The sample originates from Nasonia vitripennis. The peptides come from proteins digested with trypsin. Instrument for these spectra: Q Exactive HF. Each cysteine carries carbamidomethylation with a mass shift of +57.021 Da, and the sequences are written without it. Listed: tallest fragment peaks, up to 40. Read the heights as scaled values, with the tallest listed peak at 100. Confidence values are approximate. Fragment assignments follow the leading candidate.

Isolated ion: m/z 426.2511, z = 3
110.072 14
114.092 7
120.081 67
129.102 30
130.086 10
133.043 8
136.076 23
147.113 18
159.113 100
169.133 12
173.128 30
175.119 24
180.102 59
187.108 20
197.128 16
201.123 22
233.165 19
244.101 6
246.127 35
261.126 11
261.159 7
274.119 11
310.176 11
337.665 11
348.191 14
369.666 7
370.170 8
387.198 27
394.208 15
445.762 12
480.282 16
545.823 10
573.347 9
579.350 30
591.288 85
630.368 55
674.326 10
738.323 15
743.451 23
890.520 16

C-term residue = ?
Lysine, written K.

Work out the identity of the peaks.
{"120.081": "imm(F)", "129.102": "y1-H2O", "130.086": "y1-NH3", "147.113": "y1", "159.113": "a2", "187.108": "b2", "348.191": "internal-SLF", "445.762": "y8²⁺", "545.823": "y10²⁺", "573.347": "y5", "630.368": "y6", "743.451": "y7", "890.520": "y8"}

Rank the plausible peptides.
SVSLFIGGNVRK 99%